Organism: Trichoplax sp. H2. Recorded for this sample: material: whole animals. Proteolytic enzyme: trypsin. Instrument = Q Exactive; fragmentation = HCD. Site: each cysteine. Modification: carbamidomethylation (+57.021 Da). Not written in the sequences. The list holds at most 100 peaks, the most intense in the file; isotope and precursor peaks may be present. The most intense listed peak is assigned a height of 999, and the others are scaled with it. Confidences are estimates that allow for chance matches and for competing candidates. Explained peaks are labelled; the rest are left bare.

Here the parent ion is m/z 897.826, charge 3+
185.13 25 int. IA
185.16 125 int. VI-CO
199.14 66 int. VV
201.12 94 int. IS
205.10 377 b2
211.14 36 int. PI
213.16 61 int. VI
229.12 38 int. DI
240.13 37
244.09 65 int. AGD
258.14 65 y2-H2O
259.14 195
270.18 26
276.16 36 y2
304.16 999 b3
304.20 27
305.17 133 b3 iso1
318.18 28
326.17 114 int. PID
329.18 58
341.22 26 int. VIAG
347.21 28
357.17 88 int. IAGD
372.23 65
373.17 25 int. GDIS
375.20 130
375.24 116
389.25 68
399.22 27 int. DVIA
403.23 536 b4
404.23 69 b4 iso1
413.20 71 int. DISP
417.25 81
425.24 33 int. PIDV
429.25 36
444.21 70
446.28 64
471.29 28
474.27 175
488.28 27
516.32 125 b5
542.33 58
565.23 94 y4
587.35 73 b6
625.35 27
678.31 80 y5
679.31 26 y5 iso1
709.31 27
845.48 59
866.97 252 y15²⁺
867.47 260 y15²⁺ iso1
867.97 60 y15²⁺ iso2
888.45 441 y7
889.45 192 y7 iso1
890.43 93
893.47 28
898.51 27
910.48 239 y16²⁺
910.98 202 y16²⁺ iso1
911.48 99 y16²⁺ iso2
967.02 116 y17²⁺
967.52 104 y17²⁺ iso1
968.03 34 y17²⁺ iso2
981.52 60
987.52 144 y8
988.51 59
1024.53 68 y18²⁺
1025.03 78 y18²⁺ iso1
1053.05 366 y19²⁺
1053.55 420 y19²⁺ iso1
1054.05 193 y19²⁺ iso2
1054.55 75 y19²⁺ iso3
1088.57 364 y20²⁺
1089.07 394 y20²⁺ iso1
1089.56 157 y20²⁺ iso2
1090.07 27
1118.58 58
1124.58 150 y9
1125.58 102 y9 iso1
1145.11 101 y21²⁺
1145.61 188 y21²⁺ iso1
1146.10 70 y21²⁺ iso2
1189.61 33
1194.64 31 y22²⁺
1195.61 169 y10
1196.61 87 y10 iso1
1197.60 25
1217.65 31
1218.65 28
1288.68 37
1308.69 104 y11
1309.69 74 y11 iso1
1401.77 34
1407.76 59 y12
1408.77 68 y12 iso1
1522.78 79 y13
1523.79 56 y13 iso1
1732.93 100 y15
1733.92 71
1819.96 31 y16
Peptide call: GFVVIAGDISPIDVIAHVPILCEEK (0.90)
Modifications: only the fixed ones
Formula: C123H199N29O36S
Matched intensity: 82%
Neutral mass: 2690.456 Da